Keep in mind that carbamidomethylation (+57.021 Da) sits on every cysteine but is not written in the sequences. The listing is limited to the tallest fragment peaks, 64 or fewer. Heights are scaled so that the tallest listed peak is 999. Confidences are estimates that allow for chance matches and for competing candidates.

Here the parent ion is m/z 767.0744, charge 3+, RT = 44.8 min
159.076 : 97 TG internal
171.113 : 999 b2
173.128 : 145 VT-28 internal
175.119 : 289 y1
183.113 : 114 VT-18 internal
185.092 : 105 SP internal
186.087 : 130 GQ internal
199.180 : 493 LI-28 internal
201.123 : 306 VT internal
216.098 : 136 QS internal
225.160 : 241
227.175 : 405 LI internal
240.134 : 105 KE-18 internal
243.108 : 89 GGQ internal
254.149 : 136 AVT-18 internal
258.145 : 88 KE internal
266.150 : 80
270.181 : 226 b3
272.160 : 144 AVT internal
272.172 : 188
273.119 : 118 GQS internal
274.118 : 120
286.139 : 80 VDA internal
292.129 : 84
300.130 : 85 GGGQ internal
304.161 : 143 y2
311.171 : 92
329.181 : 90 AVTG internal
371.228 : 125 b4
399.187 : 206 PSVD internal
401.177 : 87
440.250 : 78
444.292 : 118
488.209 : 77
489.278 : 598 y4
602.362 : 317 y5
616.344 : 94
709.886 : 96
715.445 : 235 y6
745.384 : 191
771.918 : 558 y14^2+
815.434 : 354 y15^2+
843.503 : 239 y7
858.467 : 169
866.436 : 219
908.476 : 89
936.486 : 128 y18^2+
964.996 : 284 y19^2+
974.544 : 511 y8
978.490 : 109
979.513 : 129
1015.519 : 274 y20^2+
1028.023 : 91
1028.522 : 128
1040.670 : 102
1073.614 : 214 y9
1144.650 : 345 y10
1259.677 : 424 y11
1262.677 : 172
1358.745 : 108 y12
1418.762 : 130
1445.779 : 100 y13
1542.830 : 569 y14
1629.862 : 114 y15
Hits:
1. VAVTGGGQSPSVDAVMQLIGKER (0.99)
Mods: none
Precursor error: +0.5 ppm
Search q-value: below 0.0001
Source protein: Glutamate--tRNA ligase (gltX, B6EJQ3)
Location: 433-455
Protein's organism: Aliivibrio salmonicida
Precursor neutral mass: 2298.201 Da

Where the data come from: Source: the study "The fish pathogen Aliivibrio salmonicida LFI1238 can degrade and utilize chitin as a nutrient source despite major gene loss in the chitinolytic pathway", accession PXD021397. Source species: Aliivibrio salmonicida LFI1238. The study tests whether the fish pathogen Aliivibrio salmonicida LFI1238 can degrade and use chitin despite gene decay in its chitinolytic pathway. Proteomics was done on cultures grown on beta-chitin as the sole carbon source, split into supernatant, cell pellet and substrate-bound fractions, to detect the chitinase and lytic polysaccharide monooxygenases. Sample details: strain: LFI1238; medium: minimal medium with 1% beta-chitin as sole carbon source; time: mid-exponential phase. Digestion enzyme: trypsin. Mass spectrometer Q Exactive, fragmentation HCD.